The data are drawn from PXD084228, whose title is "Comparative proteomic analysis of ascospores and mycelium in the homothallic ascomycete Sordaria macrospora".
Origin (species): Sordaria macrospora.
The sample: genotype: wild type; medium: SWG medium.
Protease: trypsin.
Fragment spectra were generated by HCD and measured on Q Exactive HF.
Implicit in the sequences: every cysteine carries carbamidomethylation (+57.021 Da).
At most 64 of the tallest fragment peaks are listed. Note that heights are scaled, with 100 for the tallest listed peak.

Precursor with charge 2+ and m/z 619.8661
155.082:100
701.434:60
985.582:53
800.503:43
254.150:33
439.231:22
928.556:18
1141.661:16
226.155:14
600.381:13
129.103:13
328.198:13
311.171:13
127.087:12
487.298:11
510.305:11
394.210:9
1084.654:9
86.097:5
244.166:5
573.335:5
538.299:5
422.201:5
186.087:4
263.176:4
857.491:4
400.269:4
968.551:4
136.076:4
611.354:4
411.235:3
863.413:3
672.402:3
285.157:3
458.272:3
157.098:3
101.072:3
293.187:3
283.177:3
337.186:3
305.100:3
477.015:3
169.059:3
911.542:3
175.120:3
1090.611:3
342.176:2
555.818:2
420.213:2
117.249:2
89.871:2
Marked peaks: 86.097 (imm(L/I)) | 101.072 (imm(Q)) | 127.087 (a2) | 129.103 (y1-H2O) | 155.082 (b2) | 157.098 (int. GV) | 186.087 (int. GQ) | 226.155 (a3) | 244.166 (y2) | 254.150 (b3) | 283.177 (a4) | 285.157 (int. VGQ) | 311.171 (b4) | 342.176 (int. GVGQ) | 400.269 (y3) | 411.235 (a5) | 422.201 (b5-NH3) | 439.231 (b5) | 458.272 (int. TLSR) | 487.298 (y4) | 510.305 (a6) | 538.299 (b6) | 600.381 (y5) | 611.354 (precursor-NH3++) | 701.434 (y6) | 800.503 (y7) | 911.542 (y8-NH3) | 928.556 (y8) | 968.551 (y9-NH3) | 985.582 (y9) | 1084.654 (y10) | 1141.661 (y11)
Leading candidate: PGVGQVTLSRPK
Posterior probability: 0.99
Molecular formula: C54H95N17O16
Theoretical neutral mass: 1237.7143 Da
Mass error: +2.7 ppm
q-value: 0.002
Protein: Probable enoyl-CoA hydratase, mitochondrial (SMACR_02210, A0A8S8ZMR8)
Taxon: Sordaria macrospora
Residues whose order the peaks leave open: P11-K12